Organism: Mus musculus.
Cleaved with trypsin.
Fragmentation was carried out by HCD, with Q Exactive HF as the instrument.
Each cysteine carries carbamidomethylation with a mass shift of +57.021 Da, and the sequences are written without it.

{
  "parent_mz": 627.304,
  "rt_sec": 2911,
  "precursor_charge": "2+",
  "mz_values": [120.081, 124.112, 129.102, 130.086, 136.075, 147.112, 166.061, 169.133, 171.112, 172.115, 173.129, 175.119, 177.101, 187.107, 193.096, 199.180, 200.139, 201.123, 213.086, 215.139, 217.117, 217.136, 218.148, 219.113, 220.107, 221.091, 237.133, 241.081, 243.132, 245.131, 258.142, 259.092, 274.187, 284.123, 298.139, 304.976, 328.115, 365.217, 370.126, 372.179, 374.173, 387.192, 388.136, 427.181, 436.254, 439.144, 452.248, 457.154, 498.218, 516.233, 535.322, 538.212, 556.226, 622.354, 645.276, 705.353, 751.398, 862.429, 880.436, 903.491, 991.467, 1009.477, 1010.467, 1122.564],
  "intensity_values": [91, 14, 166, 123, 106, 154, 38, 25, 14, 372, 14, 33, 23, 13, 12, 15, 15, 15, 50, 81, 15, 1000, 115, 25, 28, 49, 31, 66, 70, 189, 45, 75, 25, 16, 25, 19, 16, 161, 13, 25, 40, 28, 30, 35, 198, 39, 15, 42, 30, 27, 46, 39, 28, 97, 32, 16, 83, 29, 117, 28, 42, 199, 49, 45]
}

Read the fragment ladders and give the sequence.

The 2+ precursor ion, m/z 627.304, has neutral mass 1252.593 Da.

y-ion series, C-terminus onward, starting at 19.018 (water plus a proton):
y1 147.112: +128.094 = K
y2 218.148: +71.036 = A
y3 365.217: +147.069 = F
y4 436.254: +71.037 = A
y5 535.322: +99.068 = V
y6 622.354: +87.032 = S
y7 751.398: +129.044 = E
y8 880.436: +129.038 = E
y9 1009.477: +129.041 = E
y10 1122.564: +113.087 = L/I
Last y ion to whole peptide (MH+): 131.04 = M

Take a proton (1.007) as the start and read the b series from the N-terminus:
b2 245.131: +244.124 = tentatively F + P, or L/I + M, order unknown
b3 374.173: +129.042 = E

The spectrum is assigned to MLEEESVAFAK, calculated mass 1252.601 Da. Note that the steps do not separate L from I.

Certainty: 99%
Marked peaks: 120.081: Imm-F; 129.102: y1-H2O; 130.086: y1-NH3; 147.112: y1; 171.112: internal-VA; 187.107: internal-SV; 200.139: y2-H2O; 201.123: y2-NH3; 215.139: internal-LE-CO; 217.136: a2; 218.148: y2; 219.113: internal-AF; 241.081: internal-EE-H2O; 243.132: internal-LE; 245.131: b2; 258.142: internal-SVA; 259.092: internal-EE; 365.217: y3; 370.126: internal-EEE-H2O; 374.173: b3; 388.136: internal-EEE; 436.254: y4; 535.322: y5; 622.354: y6; 751.398: y7; 862.429: y8-H2O; 880.436: y8; 991.467: y9-H2O; 1009.477: y9; 1122.564: y10